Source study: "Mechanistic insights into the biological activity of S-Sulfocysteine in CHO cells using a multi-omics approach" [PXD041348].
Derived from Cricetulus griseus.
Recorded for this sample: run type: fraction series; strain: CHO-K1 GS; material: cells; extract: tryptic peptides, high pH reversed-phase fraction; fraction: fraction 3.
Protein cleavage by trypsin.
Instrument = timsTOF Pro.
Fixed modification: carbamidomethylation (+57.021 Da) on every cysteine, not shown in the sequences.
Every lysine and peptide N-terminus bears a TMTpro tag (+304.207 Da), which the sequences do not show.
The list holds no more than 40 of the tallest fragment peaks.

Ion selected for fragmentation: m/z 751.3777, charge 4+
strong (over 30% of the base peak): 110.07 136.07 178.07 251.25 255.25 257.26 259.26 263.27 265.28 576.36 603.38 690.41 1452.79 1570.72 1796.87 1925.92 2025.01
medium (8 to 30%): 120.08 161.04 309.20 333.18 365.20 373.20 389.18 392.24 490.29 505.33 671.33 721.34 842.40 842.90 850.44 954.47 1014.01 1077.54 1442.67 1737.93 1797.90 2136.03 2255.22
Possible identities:
1. SIANCQVELLENCGHSVVMERPR | 0.99
Elemental formula: C118[13C]7H209N37[15N]2O40S3 | Monoisotopic mass: 3001.4857 Da | Bonds covered: 11 of 22 | Neutral mass: 3001.482 Da
Annotation:
| m/z | ion |
|---|---|
| 110.07 | imm(H) |
| 392.24 | b1 |
| 505.33 | b2 |
| 576.36 | b3 |
| 671.33 | y5-NH3 |
| 690.41 | b4 |
| 721.34 | y12^2 |
| 842.40 | y14^2 |
| 850.44 | b5 |
| 954.47 | y16-H2O^2 |
| 1570.72 | y13 |
| 1796.87 | y15 |
| 1925.92 | y16 |
| 2025.01 | y17 |
| 2136.03 | y18-NH3 |